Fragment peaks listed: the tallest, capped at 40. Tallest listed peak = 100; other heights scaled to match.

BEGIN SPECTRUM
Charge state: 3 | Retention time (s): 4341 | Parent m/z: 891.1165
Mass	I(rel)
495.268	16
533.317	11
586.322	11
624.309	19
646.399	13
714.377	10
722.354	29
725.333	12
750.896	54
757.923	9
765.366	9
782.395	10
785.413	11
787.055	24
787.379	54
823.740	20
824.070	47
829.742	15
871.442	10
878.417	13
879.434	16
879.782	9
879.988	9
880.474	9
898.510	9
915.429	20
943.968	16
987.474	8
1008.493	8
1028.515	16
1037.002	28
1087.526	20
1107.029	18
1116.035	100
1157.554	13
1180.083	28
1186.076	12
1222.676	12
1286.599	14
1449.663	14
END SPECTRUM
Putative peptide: AIQKGTGEIPGAVYEELQYEGHGPK
Estimated probability: 99%
Next best: n/a
Theoretical neutral mass: 2670.3289 Da; Share of listed intensity explained: 63%; Bond coverage: 17 of 24; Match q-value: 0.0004; Precursor neutral mass: 2670.328 Da; Order taken from the database: A1-I2, P10-V13, G21-H22, G23-K25
Assigned peaks:
495.268,y5
624.309,y6 +E
787.379,y7 +Y
915.429,y8 +Q
1028.515,y9 +L
1157.554,y10 +E
1286.599,y11 +E
1449.663,y12 +Y
725.333,y12++
943.968,y17++
1008.493,y18++ +E
1037.002,y19++ +G
1087.526,y20++ +T
1116.035,y21++ +G
1180.083,y22++ +K
787.055,y22+++
829.742,y23+++ +Q
785.413,b8
898.510,b9 +I
1222.676,b13
1186.076,b22++
878.417,y16-H2O++
1107.029,y21-H2O++

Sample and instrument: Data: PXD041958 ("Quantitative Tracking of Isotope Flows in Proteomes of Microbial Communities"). Sample details: organism: acid mine drainage microbial community; material: biofilm; time: time point 0; setting: laboratory bioreactor, 40 °C, aerobic. Digestion enzyme: trypsin. Spectra were acquired by CID fragmentation; the instrument was LTQ Orbitrap Velos.